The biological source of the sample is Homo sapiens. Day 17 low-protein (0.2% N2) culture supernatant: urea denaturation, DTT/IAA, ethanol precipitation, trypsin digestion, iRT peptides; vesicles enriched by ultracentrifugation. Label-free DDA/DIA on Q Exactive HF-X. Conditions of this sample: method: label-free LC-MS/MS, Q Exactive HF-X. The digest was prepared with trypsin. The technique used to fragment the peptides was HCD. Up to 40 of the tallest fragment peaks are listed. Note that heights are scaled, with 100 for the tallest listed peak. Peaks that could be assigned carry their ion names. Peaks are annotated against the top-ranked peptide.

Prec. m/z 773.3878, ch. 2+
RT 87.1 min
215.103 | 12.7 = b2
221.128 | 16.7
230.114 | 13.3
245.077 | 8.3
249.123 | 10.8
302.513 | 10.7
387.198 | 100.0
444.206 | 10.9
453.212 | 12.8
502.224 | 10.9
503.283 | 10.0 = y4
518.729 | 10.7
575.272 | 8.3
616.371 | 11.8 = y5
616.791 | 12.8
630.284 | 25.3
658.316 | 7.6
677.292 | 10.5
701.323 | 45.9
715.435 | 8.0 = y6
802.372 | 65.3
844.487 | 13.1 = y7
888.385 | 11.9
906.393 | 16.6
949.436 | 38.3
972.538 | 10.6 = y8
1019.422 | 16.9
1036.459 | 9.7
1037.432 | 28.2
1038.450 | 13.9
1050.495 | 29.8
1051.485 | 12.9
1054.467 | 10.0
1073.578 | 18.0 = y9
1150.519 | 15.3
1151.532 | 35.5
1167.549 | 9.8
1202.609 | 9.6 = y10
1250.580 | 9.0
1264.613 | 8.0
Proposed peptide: VDEETQEVLENLK (90%)
Theoretical neutral mass: 1544.7570 Da; Precursor error: +2.6 ppm; Share of listed intensity explained: 13%; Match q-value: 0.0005; Protein: 45 kDa calcium-binding protein (SDF4, Q9BRK5); Protein positions: 189-201; Taxon: Homo sapiens; Stretches of unproven order: V1-D2, E10-K13